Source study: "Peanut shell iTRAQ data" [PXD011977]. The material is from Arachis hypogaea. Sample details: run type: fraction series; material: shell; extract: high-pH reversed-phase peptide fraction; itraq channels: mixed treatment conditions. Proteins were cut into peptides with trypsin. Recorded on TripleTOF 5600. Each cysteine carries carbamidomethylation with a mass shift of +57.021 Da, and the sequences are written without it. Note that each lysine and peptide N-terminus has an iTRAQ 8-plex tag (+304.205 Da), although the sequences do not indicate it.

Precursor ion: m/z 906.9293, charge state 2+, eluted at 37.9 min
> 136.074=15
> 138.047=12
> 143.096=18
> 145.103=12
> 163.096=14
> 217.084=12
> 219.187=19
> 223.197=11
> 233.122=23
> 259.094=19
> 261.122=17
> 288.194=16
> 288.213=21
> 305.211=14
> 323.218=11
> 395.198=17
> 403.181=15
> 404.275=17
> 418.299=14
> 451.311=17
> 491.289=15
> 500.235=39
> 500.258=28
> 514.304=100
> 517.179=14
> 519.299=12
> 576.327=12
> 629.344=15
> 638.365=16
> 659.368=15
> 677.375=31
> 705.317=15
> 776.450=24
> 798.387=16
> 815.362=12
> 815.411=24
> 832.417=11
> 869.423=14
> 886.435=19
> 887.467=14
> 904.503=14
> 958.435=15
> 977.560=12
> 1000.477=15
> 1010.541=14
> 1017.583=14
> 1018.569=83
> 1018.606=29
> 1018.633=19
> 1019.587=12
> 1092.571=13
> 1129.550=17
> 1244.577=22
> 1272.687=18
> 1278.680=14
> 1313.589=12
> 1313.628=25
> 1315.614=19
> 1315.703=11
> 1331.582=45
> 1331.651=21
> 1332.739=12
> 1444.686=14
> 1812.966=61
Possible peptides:
1) WFCCIQNPPAES	90%
Modifications: only the fixed ones
Calculated mass: 1811.8278 Da
Matched intensity: 12%
Bonds covered: 6 of 11
Protein match: RIN4 pathogenic type III effector avirulence factor Avr cleavage site domain-containing protein (Ahy_A07g031143, A0A444YFK1)
Organism: Arachis hypogaea
Order not fixed by the main ion series: I5-N7, P9-S12
Peak labels:
y4	403.18
y5	500.24
b1	491.29
b2	638.37
b3	798.39
b4	958.44
b7	1313.59
y2-H2O	217.08
tag ion	305.21